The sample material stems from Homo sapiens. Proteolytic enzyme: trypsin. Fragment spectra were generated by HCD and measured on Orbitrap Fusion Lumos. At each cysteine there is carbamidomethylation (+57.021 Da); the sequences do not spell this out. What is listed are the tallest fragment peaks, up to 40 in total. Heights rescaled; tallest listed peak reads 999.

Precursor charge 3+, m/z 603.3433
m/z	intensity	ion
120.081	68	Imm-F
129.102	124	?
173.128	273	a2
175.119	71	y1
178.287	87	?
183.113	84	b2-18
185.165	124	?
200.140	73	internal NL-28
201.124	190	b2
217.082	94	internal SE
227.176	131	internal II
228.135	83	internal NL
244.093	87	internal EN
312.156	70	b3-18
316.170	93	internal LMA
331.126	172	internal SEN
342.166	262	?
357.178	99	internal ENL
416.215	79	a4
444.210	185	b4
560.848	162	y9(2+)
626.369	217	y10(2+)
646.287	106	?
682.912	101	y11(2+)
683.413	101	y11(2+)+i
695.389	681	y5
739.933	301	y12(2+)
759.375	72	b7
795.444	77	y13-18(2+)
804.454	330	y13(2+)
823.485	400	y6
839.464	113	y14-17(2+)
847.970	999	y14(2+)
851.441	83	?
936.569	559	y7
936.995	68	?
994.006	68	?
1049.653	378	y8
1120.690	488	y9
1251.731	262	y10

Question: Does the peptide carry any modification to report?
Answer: Modifications to report: none.

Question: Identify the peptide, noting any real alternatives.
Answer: ISENLMAIIKPYFLR
How sure: 99%

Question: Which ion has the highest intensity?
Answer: m/z 847.970 is assigned as y14(2+), that is, the last 14 residues (SENLMAIIKPYFLR), charge 2+.